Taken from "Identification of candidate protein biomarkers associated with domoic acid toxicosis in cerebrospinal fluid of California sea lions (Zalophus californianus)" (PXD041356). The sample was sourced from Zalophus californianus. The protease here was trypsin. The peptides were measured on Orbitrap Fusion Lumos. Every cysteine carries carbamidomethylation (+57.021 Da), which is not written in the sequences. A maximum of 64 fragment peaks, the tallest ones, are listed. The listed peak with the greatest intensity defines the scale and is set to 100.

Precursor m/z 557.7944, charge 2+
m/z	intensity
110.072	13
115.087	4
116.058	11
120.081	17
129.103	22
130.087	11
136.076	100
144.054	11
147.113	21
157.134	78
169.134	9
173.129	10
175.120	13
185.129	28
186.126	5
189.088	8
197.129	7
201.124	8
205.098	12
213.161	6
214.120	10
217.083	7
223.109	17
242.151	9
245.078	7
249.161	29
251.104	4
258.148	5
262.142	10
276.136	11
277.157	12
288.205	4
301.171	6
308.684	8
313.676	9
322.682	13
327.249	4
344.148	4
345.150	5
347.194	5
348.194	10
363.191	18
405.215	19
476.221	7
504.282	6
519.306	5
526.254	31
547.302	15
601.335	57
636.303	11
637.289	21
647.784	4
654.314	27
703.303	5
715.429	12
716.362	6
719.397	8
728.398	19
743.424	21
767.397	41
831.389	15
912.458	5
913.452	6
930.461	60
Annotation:
y(1) +K 147.113
y(2) +D 262.142
y(3) +T 363.191
y(4) +Y 526.254
y(5) +Q 654.314
y(6) +L 767.397
y(7) +Y 930.461
b(2) +AL 185.129
b(3) +Y 348.194
y(1)-H2O 129.103
y(1)-NH3 130.087
y(5)-H2O 636.303
y(5)-NH3 637.289
y(7)-H2O 912.458
a(2) 157.134
int TD-CO 189.088
int TD 217.083
int LQ 242.151
int LY-CO 249.161
int LY 277.157
int YLQ 405.215
imm(Y) 136.076
Rank 1: ALYLQYTDK [confident, 99%]
Monoisotopic mass: 1113.5706 Da; Error: +3.2 ppm; Explained intensity: 58%; Bonds covered: 7 of 8; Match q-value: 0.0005; Species: Zalophus californianus